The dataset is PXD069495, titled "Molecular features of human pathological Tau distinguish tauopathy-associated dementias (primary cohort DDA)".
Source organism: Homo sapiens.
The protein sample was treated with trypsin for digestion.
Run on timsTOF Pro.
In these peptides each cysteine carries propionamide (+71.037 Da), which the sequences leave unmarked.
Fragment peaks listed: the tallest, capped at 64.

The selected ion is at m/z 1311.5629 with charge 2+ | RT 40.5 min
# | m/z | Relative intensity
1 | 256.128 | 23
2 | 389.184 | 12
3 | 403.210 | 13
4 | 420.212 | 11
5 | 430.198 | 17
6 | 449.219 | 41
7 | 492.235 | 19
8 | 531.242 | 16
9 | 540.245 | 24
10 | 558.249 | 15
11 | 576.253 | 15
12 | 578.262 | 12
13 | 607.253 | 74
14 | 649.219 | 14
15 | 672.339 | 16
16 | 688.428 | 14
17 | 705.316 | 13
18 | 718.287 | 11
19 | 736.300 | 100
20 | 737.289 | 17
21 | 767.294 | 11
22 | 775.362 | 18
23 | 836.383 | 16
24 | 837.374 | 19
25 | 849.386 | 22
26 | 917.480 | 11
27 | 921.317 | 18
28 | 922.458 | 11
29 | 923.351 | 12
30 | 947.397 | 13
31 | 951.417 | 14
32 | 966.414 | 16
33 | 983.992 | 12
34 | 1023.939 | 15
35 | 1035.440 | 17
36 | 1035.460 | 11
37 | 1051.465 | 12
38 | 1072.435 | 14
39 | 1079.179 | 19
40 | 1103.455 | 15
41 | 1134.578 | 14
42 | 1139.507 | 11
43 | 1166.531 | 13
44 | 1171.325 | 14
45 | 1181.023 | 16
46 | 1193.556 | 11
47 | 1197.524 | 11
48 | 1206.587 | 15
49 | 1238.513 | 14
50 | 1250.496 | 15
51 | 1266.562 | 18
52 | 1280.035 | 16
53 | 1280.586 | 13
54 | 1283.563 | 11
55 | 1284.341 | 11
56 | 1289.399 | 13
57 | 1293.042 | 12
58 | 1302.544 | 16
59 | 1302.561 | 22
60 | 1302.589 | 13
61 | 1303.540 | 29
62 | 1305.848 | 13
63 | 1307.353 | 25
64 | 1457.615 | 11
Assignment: SSSSVQ[+0.9840]LM[+15.9949]ESSESTNTTIEDEDTK [possible]; else SSSSVQLM[+15.9949]ESSESTNTTIEDEDTK as its M+1 isotope [unlikely]; else SSSSVQLM[+15.9949]ESSESTN[+0.9840]TTIEDEDTK [unlikely]
Peaks accounted for, taking the likeliest candidate:
m/z 492.235: y4
m/z 607.253: y5
m/z 736.300: y6
m/z 849.386: y7
m/z 1051.465: y9
m/z 1266.562: y11
m/z 1181.023: y21(2+)
m/z 837.374: b8
m/z 966.414: b9
m/z 1457.615: b14
m/z 718.287: y6-H2O
m/z 430.198: b5-H2O
m/z 1035.440: b10-H2O
m/z 1302.561: prec-H2O(2+)